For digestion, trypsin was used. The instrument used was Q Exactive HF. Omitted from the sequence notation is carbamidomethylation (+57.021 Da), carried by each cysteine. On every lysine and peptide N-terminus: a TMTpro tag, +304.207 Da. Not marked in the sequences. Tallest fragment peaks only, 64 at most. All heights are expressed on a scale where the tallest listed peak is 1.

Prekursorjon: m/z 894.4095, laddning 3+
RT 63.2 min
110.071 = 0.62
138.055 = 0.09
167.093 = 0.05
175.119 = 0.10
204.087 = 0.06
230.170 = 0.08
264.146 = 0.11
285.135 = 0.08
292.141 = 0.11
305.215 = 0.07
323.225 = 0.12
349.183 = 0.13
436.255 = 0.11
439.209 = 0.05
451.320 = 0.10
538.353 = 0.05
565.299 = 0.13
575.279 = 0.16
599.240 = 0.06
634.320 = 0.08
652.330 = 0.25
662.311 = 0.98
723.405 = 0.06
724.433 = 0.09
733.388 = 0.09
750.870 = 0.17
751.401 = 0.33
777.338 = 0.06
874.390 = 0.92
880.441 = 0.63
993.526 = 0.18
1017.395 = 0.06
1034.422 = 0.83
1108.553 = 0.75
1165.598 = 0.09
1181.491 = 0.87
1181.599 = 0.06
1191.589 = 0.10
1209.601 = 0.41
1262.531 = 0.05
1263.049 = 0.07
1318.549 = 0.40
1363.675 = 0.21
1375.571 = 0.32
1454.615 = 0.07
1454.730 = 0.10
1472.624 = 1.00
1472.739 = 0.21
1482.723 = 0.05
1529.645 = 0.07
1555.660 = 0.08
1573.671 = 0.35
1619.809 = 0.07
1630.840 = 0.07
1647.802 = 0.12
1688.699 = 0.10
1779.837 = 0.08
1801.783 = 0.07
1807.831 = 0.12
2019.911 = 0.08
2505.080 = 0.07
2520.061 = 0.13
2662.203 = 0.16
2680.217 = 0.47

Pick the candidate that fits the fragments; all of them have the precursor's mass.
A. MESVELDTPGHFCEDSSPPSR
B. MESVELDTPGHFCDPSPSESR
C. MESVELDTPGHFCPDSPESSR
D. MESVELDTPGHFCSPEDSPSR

Select C (MESVELDTPGHFCPDSPESSR). Matched b and y ions stand at 22 for A, 25 for B, 27 for C and 22 for D.

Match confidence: confident
Assigned peaks: y13 1472.62, y6 662.31, y8 874.39, y10 1181.49, y9 1034.42, b7 1108.55, b5 880.44, imm H 110.07, b8 1209.60, y11 1318.55, y14 1573.67, b4 751.40, y12 1375.57, b3 652.33, b10 1363.68, b6 993.53, b11 2+ 750.87, y5 575.28, y3 349.18, b2 565.30, b13 1807.83, b12 1647.80, int PGH 292.14, b1 436.26, y1 175.12, y15 1688.70, b8-H2O 1191.59, b4-H2O 733.39, b15 2019.91, a13 1779.84, y14-H2O 1555.66, int HF 285.14, b3-H2O 634.32, y16 1801.78, tag ion 305.22, y13-H2O 1454.62, a12 1619.81, int PGHFC 599.24, y7 777.34, a4 723.41, y9-NH3 1017.40, a8 1181.60, int PGHF 439.21, b11-H2O 1482.72